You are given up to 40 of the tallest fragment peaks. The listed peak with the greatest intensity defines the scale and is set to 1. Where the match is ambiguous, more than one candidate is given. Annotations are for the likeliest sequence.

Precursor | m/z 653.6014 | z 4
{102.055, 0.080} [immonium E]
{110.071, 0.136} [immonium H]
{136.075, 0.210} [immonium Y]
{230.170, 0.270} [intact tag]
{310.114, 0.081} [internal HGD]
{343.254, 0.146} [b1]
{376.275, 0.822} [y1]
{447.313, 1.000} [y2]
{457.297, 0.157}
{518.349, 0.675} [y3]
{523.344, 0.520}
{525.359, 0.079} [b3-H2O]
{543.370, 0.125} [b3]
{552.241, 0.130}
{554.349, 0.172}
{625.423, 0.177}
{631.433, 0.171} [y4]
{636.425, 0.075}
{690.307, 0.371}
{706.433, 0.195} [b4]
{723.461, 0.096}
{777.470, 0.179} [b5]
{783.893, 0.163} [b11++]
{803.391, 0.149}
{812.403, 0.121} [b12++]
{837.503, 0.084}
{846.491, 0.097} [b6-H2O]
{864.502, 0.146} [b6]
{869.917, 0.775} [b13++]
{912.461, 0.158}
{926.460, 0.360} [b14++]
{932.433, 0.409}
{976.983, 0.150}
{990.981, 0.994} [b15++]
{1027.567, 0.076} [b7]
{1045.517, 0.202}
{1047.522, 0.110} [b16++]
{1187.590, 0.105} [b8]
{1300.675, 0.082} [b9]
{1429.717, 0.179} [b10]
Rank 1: (+229.16)-LLSYASYC(+57.02)IEHGDLELAAK(+229.16) - 0.99
Modified residues: a TMT 6/10/11-plex tag on the N-terminus, carbamidomethylation on C8 and a TMT 6/10/11-plex tag on K19 | Formula: C112[13C]8H189N25[15N]2O35S | Error: -0.2 ppm | Matched intensity: 72% | Backbone bonds with an ion: 17 of 18 | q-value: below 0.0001 | Protein match: MICOS complex subunit MIC60 (IMMT, A0ABI7VZU1) | Order not fixed by the main ion series: L2-S3

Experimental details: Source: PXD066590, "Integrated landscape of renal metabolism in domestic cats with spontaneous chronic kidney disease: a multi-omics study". The specimen is from Felis catus. The proteins had been digested by trypsin. Data were collected on Orbitrap Fusion Lumos.